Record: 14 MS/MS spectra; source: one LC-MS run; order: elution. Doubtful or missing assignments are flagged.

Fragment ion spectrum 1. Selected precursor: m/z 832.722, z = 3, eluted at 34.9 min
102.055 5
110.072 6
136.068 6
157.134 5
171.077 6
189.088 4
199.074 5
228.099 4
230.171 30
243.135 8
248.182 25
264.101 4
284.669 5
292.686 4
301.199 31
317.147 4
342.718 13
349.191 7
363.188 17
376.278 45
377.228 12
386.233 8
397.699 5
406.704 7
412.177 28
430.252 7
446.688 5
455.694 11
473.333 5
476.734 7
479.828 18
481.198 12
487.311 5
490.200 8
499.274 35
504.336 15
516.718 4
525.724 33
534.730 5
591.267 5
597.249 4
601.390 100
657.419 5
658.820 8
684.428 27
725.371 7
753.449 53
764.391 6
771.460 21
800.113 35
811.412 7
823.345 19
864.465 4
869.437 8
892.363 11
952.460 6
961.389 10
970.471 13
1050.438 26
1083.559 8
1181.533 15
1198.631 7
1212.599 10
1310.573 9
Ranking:
1. (+229.16)-AES(+79.97)PESSAIESTQST(+79.97)PQK(+229.16) isolated at M+1, confident
PTMs: a TMT 6/10/11-plex tag on the N-terminus, phosphorylation on S3, phosphorylation on T15 and a TMT 6/10/11-plex tag on K18; Species: Homo sapiens; Neutral mass: 2495.144 Da (M+1 peak); Order not shown by the fragments: A1-E2, P4-E5, S6-I9, S11-Q13, S14-T15
Annotation: y3 at 601.390; y1 at 376.278; b3-H3PO4 at 499.274; y3^2+ at 301.199; cleaved tag at 230.171; y4-H3PO4 at 684.428; b8-H2O at 1050.438; y5-H3PO4 at 771.460; b5 at 823.345; b9 at 1181.533; y2 at 504.336; b8-H3PO4 at 970.471; y4-H3PO4^2+ at 342.718; b6-H2O at 892.363; b10-H3PO4 at 1212.599; b10 at 1310.573; b9-H3PO4 at 1083.559; y5 at 869.437; IE internal at 243.135; y5-H3PO4^2+ at 386.233; b2 at 430.252; b5-H3PO4 at 725.371; ST-H2O internal at 171.077; y4-H2O at 764.391; Imm-E at 102.055; y2-NH3 at 487.311; ST internal at 189.088; b3 at 597.249; STQ internal at 317.147; y3-NH3^2+ at 292.686

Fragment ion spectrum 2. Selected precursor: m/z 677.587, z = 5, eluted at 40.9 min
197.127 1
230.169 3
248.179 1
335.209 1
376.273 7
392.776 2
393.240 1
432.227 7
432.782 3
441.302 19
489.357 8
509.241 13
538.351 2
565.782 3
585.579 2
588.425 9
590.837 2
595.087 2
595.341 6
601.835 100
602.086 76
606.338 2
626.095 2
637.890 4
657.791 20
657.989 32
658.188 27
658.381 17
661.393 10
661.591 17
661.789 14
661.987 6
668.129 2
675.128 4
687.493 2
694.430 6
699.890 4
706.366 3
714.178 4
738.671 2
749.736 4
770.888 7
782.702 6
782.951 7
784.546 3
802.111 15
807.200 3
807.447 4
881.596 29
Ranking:
1. (+229.16)-SNGREQDLPLAEAVRPK(+229.16)T(+79.97)PPVVIK(+229.16) isolated at M+2, tentative
2. (+229.16)-S(+79.97)N(+0.98)GREQDLPLAEAVRPK(+229.16)TPPVVIK(+229.16) isolated at M+1, doubtful
3. (+229.16)-S(+79.97)NGREQDLPLAEAVRPK(+229.16)TPPVVIK(+229.16) isolated at M+2, doubtful
Species: Homo sapiens; Neutral mass: 3382.899 Da (M+2 peak)
Annotation, taking the likeliest candidate: y6 at 881.596; y6^2+ at 441.302; y3 at 588.425; y2 at 489.357; y1 at 376.273; y5 at 784.546; cleaved tag at 230.169; y4 at 687.493; y5^2+ at 392.776

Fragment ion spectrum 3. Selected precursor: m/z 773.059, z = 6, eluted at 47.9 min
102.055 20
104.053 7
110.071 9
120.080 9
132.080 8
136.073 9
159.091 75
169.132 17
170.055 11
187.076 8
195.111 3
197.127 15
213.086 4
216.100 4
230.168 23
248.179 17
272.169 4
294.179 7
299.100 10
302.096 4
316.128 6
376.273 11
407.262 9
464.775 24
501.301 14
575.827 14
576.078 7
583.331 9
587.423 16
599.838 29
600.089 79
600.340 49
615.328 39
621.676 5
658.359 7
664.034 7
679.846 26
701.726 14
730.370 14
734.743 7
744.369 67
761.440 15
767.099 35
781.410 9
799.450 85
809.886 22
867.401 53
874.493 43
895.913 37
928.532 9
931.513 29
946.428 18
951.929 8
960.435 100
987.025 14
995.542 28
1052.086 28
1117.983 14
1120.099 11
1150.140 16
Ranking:
1. (+229.16)-K(+229.16)PEDWDEEMDGEWEPPVIQNPEYK(+229.16)GEWK(+229.16)PR isolated at M+3, confident
PTMs: a TMT 6/10/11-plex tag on the N-terminus, a TMT 6/10/11-plex tag on K1, a TMT 6/10/11-plex tag on K24 and a TMT 6/10/11-plex tag on K28; Species: Homo sapiens; Neutral mass: 4632.310 Da (M+3 peak); Order not shown by the fragments: P2-E3, W5-D6, W13-E14, P21-E22, Y23-K28, P29-R30
Annotation: b12^2+ at 960.435; y16^3+ at 799.450; Imm-W at 159.091; b8^2+ at 744.369; b10^2+ at 867.401; y10^2+ at 874.493; b6^2+ at 615.328; b11^2+ at 895.913; y15^3+ at 767.099; y11^2+ at 931.513; y13^2+ at 1052.086; y12^2+ at 995.542; b7^2+ at 679.846; b4^2+ at 464.775; cleaved tag at 230.168; b9^2+ at 809.886; Imm-E at 102.055; PV-CO internal at 169.132; b1 at 587.423; y15^2+ at 1150.140; y8^2+ at 761.440; PV internal at 197.127; b14^2+ at 1117.983; y12-NH3^2+ at 987.025; y13^3+ at 701.726; b3^2+ at 407.262; Imm-Y at 136.073; y10^3+ at 583.331; b12-NH3^2+ at 951.929; PPV internal at 294.179; y12^3+ at 664.034; y14^3+ at 734.743; Imm-M at 104.053; EW internal at 316.128; y2 at 272.169; DGE internal at 302.096; PP internal at 195.111

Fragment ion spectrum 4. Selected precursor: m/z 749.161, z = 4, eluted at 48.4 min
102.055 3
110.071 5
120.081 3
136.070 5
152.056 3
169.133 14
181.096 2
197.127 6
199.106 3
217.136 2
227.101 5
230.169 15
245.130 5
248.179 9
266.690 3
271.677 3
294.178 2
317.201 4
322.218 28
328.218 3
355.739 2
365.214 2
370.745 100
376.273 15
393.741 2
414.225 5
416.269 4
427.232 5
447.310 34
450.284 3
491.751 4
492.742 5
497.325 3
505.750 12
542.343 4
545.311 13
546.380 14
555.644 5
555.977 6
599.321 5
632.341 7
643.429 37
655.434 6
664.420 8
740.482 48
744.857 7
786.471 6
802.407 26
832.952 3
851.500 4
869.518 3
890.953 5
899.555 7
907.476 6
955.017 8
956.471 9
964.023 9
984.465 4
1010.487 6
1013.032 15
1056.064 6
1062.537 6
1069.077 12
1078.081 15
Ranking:
1. (+229.16)-SVESTS(+79.97)PEPSK(+229.16)IMLVEPPVAK(+229.16) isolated at M+1, leaning
2. (+229.16)-SVEST(+79.97)SPEPSK(+229.16)IMLVEPPVAK(+229.16) isolated at M+1, doubtful
3. (+229.16)-SVESTSPEPS(+79.97)K(+229.16)IMLVEPPVAK(+229.16) isolated at M+1, doubtful
The doubt is over which residue is modified.
Species: Homo sapiens; Neutral mass: 2992.615 Da (M+1 peak)
Annotation, taking the likeliest candidate: y5^2+ at 370.745; y5 at 740.482; y4 at 643.429; y2 at 447.310; y4^2+ at 322.218; b6-H3PO4 at 802.407; y1 at 376.273; b16-H3PO4^2+ at 1078.081; cleaved tag at 230.169; PV-CO internal at 169.133; y3 at 546.380; b3 at 545.311; b13^2+ at 956.471; b14-H3PO4^2+ at 964.023; PSK(+229.16)IML internal at 899.555; b4 at 632.341; PV internal at 197.127; PSK(+229.16)IM internal at 786.471; b15^2+ at 1062.537; PSK(+229.16)I internal at 655.434; b13-H3PO4^2+ at 907.476; b12^2+ at 890.953; IM internal at 245.130; PE internal at 227.101; PSK(+229.16) internal at 542.343; b2 at 416.269; b1 at 317.201; Imm-E at 102.055; PE-CO internal at 199.106; y6 at 869.518; IM-CO internal at 217.136; PPV internal at 294.178; PPVA internal at 365.214

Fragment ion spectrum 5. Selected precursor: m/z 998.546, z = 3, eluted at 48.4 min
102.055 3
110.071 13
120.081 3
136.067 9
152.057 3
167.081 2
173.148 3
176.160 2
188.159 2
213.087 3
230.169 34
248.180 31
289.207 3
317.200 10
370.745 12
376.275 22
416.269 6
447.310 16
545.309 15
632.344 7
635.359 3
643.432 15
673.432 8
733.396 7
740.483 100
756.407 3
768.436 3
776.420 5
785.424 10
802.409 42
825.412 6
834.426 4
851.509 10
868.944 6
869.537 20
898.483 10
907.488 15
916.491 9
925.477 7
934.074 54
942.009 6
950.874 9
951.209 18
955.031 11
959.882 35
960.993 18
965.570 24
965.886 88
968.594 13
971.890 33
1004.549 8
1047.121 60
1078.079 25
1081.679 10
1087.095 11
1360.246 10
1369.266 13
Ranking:
1. (+229.16)-SVESTS(+79.97)PEPSK(+229.16)IMLVEPPVAK(+229.16) isolated at M+1, confident
PTMs: a TMT 6/10/11-plex tag on the N-terminus, phosphorylation on S6, a TMT 6/10/11-plex tag on K11 and a TMT 6/10/11-plex tag on K21; Species: Homo sapiens; Neutral mass: 2992.616 Da (M+1 peak); Order not shown by the fragments: P7-E8, P9-M13, V15-E16, P18-V19
Annotation: y5 at 740.483; y15^2+ at 1047.121; y13^2+ at 934.074; b6-H3PO4 at 802.409; cleaved tag at 230.169; b16-H3PO4^2+ at 1078.079; y1 at 376.275; y2 at 447.310; y4 at 643.432; b3 at 545.309; b13-H3PO4^2+ at 907.488; y7 at 968.594; y5^2+ at 370.745; y6-H2O at 851.509; y8 at 1081.679; b11-H3PO4^2+ at 785.424; b1 at 317.200; b5 at 733.396; b4 at 632.344; b11-H2O^2+ at 825.412; b2 at 416.269; Imm-E at 102.055; a1 at 289.207

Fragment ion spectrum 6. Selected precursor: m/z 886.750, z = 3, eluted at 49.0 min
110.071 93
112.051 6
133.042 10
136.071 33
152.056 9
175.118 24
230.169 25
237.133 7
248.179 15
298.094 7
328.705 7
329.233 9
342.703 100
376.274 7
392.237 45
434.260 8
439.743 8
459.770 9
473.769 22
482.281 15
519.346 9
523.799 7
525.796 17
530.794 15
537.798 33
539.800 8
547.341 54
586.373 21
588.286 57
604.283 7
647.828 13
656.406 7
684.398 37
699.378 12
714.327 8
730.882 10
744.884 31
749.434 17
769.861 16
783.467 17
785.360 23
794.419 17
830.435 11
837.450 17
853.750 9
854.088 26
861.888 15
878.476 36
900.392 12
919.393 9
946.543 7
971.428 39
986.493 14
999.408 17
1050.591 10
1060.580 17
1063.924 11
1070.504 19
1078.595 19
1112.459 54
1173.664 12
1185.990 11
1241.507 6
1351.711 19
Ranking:
1. [+229.1629]-VTGVYELSLC[+58.0055]HVADAGS[+79.9663]PGMQR isolated at M+1, fairly confident
Species: Homo sapiens; Neutral mass: 2657.228 Da (M+1 peak)
Annotation: Imm-H at 110.071; y5 at 588.286; y10-H3PO4 at 971.428; b6 at 878.476; precursor-H3PO4^3+ isotope at 854.088; cleaved tag at 230.169; y1 at 175.118; y8-H3PO4 at 785.360; b4 at 586.373; b8 at 1078.595; y11-H3PO4 at 1070.504; b5 at 749.434; b8-H2O at 1060.580; b17-H3PO4^2+ at 986.493; y9-H3PO4 at 900.392; b9-H2O at 1173.664; b13^2+ at 830.435; a8 at 1050.591; precursor-H3PO4^3+ at 853.750; b1 at 329.233; y7-H3PO4 at 714.327; y12-H3PO4^2+ at 604.283

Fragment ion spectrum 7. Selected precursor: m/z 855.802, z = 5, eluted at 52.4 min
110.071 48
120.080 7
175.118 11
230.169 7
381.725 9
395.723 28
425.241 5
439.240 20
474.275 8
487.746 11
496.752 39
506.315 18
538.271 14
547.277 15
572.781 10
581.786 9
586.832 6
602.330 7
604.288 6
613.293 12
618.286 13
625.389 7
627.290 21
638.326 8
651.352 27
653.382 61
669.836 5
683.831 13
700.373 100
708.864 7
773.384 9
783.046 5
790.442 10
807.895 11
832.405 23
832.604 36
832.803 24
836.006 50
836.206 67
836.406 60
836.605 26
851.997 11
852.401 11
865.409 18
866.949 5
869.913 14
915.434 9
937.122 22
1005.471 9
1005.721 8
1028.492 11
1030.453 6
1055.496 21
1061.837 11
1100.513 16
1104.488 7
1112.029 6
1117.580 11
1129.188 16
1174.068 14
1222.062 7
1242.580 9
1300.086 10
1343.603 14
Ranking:
1. [+229.1629]-LYFHSDTC[+58.0055]LPLRPQEMEVDS[+79.9663]EDEK[+229.1629]DPEWLR isolated at M+1, fairly confident
Species: Homo sapiens; Neutral mass: 4273.974 Da (M+1 peak)
Annotation: y5 at 700.373; precursor-H3PO4^5+ isotope at 836.206; b3 at 653.382; precursor-H3PO4^5+ 2nd isotope at 836.406; precursor-H3PO4^5+ at 836.006; Imm-H at 110.071; b6^2+ at 496.752; b4^2+ at 395.723; y8^2+ at 651.352; precursor-H3PO4^5+ 3rd isotope at 836.605; b5^2+ at 439.240; b2 at 506.315; y12-H3PO4^2+ at 865.409; b7^2+ at 547.277; b7-H2O^2+ at 538.271; y11-H3PO4^2+ at 807.895; precursor-H2O^5+ at 851.997; b6-H2O^2+ at 487.746; y1 at 175.118; b4 at 790.442; y10^2+ at 773.384; y3 at 474.275; cleaved tag at 230.169; a3 at 625.389; y9^2+ at 708.864; y18-H3PO4^2+ at 1222.062; DEK[+229.1629] internal at 602.330; Imm-F at 120.080; y7^2+ at 586.832

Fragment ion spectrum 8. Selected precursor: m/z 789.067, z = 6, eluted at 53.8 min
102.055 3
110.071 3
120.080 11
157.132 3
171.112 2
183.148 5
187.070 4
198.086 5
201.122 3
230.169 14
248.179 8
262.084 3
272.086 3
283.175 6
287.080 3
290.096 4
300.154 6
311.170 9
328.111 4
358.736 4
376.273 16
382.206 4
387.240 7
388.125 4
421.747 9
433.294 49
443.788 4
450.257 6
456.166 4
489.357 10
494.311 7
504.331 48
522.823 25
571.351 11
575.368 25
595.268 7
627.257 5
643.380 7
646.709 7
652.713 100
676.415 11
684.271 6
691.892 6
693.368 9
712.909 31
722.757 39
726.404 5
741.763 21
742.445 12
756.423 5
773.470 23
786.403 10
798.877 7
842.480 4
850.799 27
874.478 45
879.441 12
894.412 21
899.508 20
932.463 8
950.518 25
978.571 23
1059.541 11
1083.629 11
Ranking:
1. [+229.1629]-K[+229.1629]EGITGPPADSSK[+229.1629]PIGPDDAIDALSSDFTC[+58.0055]GS[+79.9663]PTAAGK[+229.1629] isolated at M+1, fairly confident
Species: Homo sapiens; Neutral mass: 4728.358 Da (M+1 peak)
Annotation: b13^3+ at 652.713; y2 at 433.294; y3 at 504.331; b20^3+ at 874.478; b15^3+ at 722.757; b10^2+ at 712.909; b19^3+ at 850.799; y4 at 575.368; b22^3+ at 950.518; b6^2+ at 522.823; y6 at 773.470; b13^2+ at 978.571; b16^3+ at 741.763; y8-H3PO4 at 899.508; y1 at 376.273; cleaved tag at 230.169; y5 at 676.415; b7^2+ at 571.351; Imm-F at 120.080; b15^2+ at 1083.629; y7-H3PO4^2+ at 421.747; PIGPDD internal at 595.268; y6^2+ at 387.240; b5^2+ at 494.311; y8-H3PO4^2+ at 450.257; EGI internal at 300.154; b11^2+ at 756.423; PDDAID internal at 627.257; EG internal at 187.070; b4^2+ at 443.788; DSS internal at 290.096; PDD internal at 328.111; y7-H3PO4 at 842.480; b2^2+ at 358.736; Imm-E at 102.055; LS internal at 201.122; DSS-H2O internal at 272.086; GI internal at 171.112

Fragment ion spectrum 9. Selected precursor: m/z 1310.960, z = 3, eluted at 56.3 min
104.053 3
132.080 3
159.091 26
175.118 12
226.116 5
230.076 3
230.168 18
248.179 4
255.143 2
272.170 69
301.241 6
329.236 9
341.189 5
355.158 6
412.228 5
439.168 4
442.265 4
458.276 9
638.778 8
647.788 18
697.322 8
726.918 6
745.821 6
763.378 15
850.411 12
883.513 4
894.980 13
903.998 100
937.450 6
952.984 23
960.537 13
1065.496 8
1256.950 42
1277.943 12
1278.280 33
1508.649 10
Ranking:
1. (+229.16)-VEM(+15.99)GTSSQNDVDMSWIPQETLNQINK(+229.16)AS(+79.97)PR isolated at M+1, confident
PTMs: a TMT 6/10/11-plex tag on the N-terminus, oxidation on M3, a TMT 6/10/11-plex tag on K26 and phosphorylation on S28; Species: Homo sapiens; Neutral mass: 3929.858 Da (M+1 peak); Order not shown by the fragments: M3-T5, N9-D12, M13-I16, P17-A27
Annotation: y14-H3PO4^2+ at 903.998; y2 at 272.170; precursor-H3PO4^3+ isotope at 1278.280; Imm-W at 159.091; y14^2+ at 952.984; cleaved tag at 230.168; b5 at 763.378; y15-H3PO4^2+ at 960.537; precursor-H3PO4^3+ at 1277.943; b6 at 850.411; y1 at 175.118; b12 at 1508.649; b2 at 458.276; b1 at 329.236; b8 at 1065.496; a1 at 301.241; PQE internal at 355.158; y11-H3PO4^2+ at 726.918; b7 at 937.450; PQ internal at 226.116; y3-H3PO4 at 341.189; y4-H3PO4 at 412.228; y6-H3PO4 at 883.513; y6-H3PO4^2+ at 442.265; y3 at 439.168; ND internal at 230.076; Imm-M at 104.053; y2-NH3 at 255.143

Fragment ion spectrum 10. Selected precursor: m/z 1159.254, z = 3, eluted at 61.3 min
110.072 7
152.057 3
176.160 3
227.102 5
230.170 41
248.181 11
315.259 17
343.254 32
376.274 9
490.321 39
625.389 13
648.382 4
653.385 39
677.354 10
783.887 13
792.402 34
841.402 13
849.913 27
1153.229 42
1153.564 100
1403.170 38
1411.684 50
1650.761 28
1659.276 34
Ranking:
1. (+229.16)-IFYPEIEEVQALDDTERGSGGFGSTGK(+229.16)N isolated at M+1, fairly confident
PTMs: a TMT 6/10/11-plex tag on the N-terminus and a TMT 6/10/11-plex tag on K27; Species: Homo sapiens; Neutral mass: 3474.740 Da (M+1 peak); Order not shown by the fragments: P4-D13, T15-E16, R17-S24, T25-N28
Annotation: y25^2+ at 1411.684; cleaved tag at 230.170; b3 at 653.385; b2 at 490.321; y25-NH3^2+ at 1403.170; y14^2+ at 792.402; b1 at 343.254; y15^2+ at 849.913; a1 at 315.259; a3 at 625.389; y14-NH3^2+ at 783.887; y15-NH3^2+ at 841.402; y12^2+ at 677.354; PE internal at 227.102; y4 at 648.382

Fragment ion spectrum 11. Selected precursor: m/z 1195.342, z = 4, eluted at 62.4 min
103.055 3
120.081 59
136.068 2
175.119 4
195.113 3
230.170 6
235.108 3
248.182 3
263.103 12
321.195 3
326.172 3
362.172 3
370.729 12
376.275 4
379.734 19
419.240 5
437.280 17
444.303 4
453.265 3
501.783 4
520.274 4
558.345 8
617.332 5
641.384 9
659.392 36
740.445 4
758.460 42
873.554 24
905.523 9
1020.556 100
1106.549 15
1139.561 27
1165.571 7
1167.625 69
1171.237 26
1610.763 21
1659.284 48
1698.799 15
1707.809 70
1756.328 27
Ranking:
1. [+229.1629]-TLNTVFDFPPPPLDQVQEEEC[+58.0055]EVERVTEHGT[+79.9663]PK[+229.1629]PFR isolated at M+1, leaning
2. [+229.1629]-TLNTVFDFPPPPLDQVQEEEC[+58.0055]EVERVT[+79.9663]EHGTPK[+229.1629]PFR isolated at M+1, doubtful
The doubt is over which residue is modified.
Species: Homo sapiens; Neutral mass: 4777.339 Da (M+1 peak)
Annotation, taking the likeliest candidate: b7 at 1020.556; b8 at 1167.625; Imm-F at 120.081; b5 at 758.460; b4 at 659.392; b28-H2O^2+ at 1756.328; y5 at 873.554; y5^2+ at 437.280; FD internal at 263.103; b6 at 905.523; b4-H2O at 641.384; b3 at 558.345; cleaved tag at 230.170; y3 at 419.240; PPPPLD internal at 617.332; b5-H2O at 740.445; b2 at 444.303; y1 at 175.119; PPPLD internal at 520.274; FD-CO internal at 235.108; VFD internal at 362.172; PP internal at 195.113; PLD internal at 326.172

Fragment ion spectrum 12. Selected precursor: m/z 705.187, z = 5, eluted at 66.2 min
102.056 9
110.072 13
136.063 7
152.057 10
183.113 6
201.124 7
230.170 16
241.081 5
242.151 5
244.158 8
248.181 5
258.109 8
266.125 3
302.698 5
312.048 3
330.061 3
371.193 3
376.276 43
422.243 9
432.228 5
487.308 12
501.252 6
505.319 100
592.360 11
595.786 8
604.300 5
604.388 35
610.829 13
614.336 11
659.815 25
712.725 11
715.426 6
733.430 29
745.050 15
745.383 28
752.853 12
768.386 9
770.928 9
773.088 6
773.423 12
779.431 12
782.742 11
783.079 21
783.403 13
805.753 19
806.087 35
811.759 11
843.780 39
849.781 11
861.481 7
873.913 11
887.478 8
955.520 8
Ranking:
1. (+229.16)-SDS(+79.97)LILDHQWELEK(+229.16)LSLLQEVEK(+229.16) isolated at M+2, fairly confident
2. (+229.16)-S(+79.97)DSLILDHQWELEK(+229.16)LSLLQEVEK(+229.16) isolated at M+2, doubtful
The doubt is over which residue is modified.
PTMs: a TMT 6/10/11-plex tag on the N-terminus, phosphorylation on S3, a TMT 6/10/11-plex tag on K14 and a TMT 6/10/11-plex tag on K23; Species: Homo sapiens; Neutral mass: 3520.899 Da (M+2 peak); Order not shown by the fragments: S1-D2, S3-H8, E11-L12, E13-K14
Annotation, taking the likeliest candidate: y2 at 505.319; y1 at 376.276; y3 at 604.388; y4 at 733.430; b14^3+ isotope at 745.383; b9^2+ at 659.815; b15^3+ isotope at 783.079; cleaved tag at 230.170; b14^3+ at 745.050; Imm-H at 110.072; b9-H3PO4^2+ at 610.829; b10^2+ at 752.853; y2-H2O at 487.308; b4-H3PO4 at 614.336; b16^3+ at 811.759; b15^3+ at 782.742; b12^2+ at 873.913; Imm-E at 102.056; y5-H2O^2+ at 422.243; b11-H3PO4^2+ at 768.386; b8^2+ at 595.786; b7-H3PO4 at 955.520; QE internal at 258.109; y2-H2O^2+ at 244.158; LS internal at 201.124; y5 at 861.481; y4-H2O at 715.426; b3-H3PO4 at 501.252; LS-H2O internal at 183.113; y3^2+ at 302.698; LQ internal at 242.151; b2 at 432.228; LQE internal at 371.193; HQ internal at 266.125

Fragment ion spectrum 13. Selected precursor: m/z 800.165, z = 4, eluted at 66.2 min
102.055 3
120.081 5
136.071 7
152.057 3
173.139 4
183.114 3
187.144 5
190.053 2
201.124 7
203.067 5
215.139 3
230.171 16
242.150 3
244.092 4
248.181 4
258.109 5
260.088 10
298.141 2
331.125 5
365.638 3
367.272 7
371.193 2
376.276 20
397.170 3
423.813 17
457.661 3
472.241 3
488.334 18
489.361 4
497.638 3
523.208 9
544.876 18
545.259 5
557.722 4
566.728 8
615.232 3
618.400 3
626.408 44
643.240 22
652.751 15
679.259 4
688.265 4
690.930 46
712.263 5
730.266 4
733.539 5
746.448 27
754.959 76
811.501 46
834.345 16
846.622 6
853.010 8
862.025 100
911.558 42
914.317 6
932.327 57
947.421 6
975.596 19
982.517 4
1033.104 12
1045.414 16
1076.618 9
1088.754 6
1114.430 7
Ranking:
1. (+229.16)-S(+79.97)MDSSDLSDGAVTLQEYLELK(+229.16)K(+229.16) isolated at M+1, confident
PTMs: a TMT 6/10/11-plex tag on the N-terminus, phosphorylation on S1, a TMT 6/10/11-plex tag on K21 and a TMT 6/10/11-plex tag on K22; Species: Homo sapiens; Neutral mass: 3196.631 Da (M+1 peak); Order not shown by the fragments: M2-D3, S5-D6, G10-A11
Annotation: y10^2+ at 862.025; y8^2+ at 754.959; b6 at 932.327; y9^2+ at 811.501; y7^2+ at 690.930; y6^2+ at 626.408; y11^2+ at 911.558; y8-NH3^2+ at 746.448; b3 at 643.240; y1 at 376.276; y13^2+ at 975.596; y4^2+ at 488.334; y5^2+ at 544.876; y3^2+ at 423.813; cleaved tag at 230.171; b7 at 1045.414; b6-H3PO4 at 834.345; y14^2+ at 1033.104; SDG internal at 260.088; y15^2+ at 1076.618; y2^2+ at 367.272; LS internal at 201.124; b8-H2O at 1114.430; y3 at 846.622; y5 at 1088.754; b6-H2O at 914.317; TL-CO internal at 187.144; b3-H3PO4 at 545.259; y2 at 733.539; SDGA internal at 331.125; DS internal at 203.067; b4-H2O at 712.263; QE internal at 258.109; b4 at 730.266; DGA internal at 244.092; LS-H2O internal at 183.114; Imm-E at 102.055; TLQE internal at 472.241; b1 at 397.170; LQ internal at 242.150; TL internal at 215.139; LQE internal at 371.193

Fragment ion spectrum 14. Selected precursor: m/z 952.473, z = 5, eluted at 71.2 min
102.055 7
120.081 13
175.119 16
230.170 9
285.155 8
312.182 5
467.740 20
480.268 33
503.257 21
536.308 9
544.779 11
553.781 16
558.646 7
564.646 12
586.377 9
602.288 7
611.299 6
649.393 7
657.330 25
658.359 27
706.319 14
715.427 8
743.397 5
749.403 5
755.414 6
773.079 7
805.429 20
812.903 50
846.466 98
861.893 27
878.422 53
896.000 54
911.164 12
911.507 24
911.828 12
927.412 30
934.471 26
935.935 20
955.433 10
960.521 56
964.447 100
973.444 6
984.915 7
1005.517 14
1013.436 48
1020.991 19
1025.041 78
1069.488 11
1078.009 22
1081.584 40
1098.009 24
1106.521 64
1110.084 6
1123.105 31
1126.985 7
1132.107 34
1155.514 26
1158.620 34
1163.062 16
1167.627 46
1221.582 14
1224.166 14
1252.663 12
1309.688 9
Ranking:
1. [+229.1629]-ALEDFEATDLK[+229.1629]VEELTALGNLGDMPVDFC[+58.0055]TTRVS[+79.9663]PAHR isolated at M+1, leaning
2. [+229.1629]-ALEDFEATDLK[+229.1629]VEELTALGNLGDMPVDFC[+58.0055]TT[+79.9663]RVSPAHR isolated at M+1, doubtful
3. [+229.1629]-ALEDFEATDLK[+229.1629]VEELTALGNLGDMPVDFC[+58.0055]T[+79.9663]TRVSPAHR isolated at M+1, doubtful
The doubt is over which residue is modified.
Species: Homo sapiens; Neutral mass: 4757.329 Da (M+1 peak)
Annotation, taking the likeliest candidate: b11^2+ at 846.466; b14^2+ at 1025.041; b13^2+ at 960.521; b12^2+ at 896.000; b17^2+ at 1167.627; b15^2+ at 1081.584; b16^2+ at 1132.107; b17-H2O^2+ at 1158.620; y4 at 480.268; b16-H2O^2+ at 1123.105; b4 at 658.359; b6 at 934.471; b5 at 805.429; y1 at 175.119; b7 at 1005.517; b9 at 1221.582; b18^2+ at 1224.166; Imm-F at 120.081; cleaved tag at 230.170; DLK[+229.1629] internal at 586.377; LGN internal at 285.155; Imm-E at 102.055

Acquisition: Origin (species): Homo sapiens. The study compares two structurally related multi-kinase inhibitors, foretinib and cabozantinib, in lung cancer cells to explain their different anticancer activity. This dataset holds IMAC phosphoproteomics of H1155 cells treated with either drug or DMSO in duplicate, with all six samples combined in one TMT 6-plex pool and split into fractions. Sample conditions: strain: NCI-H1155; material: cells; health: lung cancer cell line; dose: 1 µM; time: 3 h; extract: IMAC phosphopeptide enrichment; tmt channels: DMSO vehicle, foretinib, cabozantinib (duplicates each). The proteins had been digested by trypsin. The mass spectrometer used for acquisition was Q Exactive.